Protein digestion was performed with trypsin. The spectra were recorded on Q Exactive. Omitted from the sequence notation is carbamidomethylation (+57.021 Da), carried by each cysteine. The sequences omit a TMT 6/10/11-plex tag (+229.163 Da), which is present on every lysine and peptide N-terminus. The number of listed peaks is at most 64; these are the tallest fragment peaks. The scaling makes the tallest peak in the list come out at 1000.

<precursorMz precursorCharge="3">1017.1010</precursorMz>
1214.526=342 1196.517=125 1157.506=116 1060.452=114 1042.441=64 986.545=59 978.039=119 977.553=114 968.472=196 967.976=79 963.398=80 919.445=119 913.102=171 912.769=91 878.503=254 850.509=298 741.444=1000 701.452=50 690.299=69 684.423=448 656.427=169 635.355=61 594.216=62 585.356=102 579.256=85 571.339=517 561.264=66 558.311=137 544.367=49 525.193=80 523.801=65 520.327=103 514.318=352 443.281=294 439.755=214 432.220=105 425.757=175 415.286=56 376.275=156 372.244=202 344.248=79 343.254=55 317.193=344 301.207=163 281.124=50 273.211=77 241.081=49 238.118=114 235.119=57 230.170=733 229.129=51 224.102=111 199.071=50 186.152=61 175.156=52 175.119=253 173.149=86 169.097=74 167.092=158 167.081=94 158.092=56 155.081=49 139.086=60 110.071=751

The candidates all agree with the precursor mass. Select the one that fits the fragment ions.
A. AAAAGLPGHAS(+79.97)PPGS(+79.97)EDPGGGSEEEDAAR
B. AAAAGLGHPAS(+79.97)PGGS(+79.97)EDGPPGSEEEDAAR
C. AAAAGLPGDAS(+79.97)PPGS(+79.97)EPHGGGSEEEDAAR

Candidate B.

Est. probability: 0.99
Marked peaks: [(110.071, "imm H"), (155.081, "int. PG"), (158.092, "y1-NH3"), (169.097, "int. PA"), (175.119, "y1"), (229.129, "y2-NH3"), (230.170, "cleaved tag"), (235.119, "int. HP"), (273.211, "a1"), (301.207, "b1"), (317.193, "y3"), (344.248, "a2"), (372.244, "b2"), (415.286, "a3"), (432.220, "y4"), (439.755, "b8²⁺"), (443.281, "b3"), (514.318, "b4"), (523.801, "b10²⁺"), (558.311, "b11-H3PO4²⁺"), (561.264, "y5"), (571.339, "b5"), (579.256, "y11²⁺"), (656.427, "a6"), (684.423, "b6"), (690.299, "y6"), (741.444, "b7"), (850.509, "a8"), (878.503, "b8"), (963.398, "y9"), (1042.441, "y10-H2O"), (1060.452, "y10"), (1157.506, "y11"), (1196.517, "y12-H2O"), (1214.526, "y12")]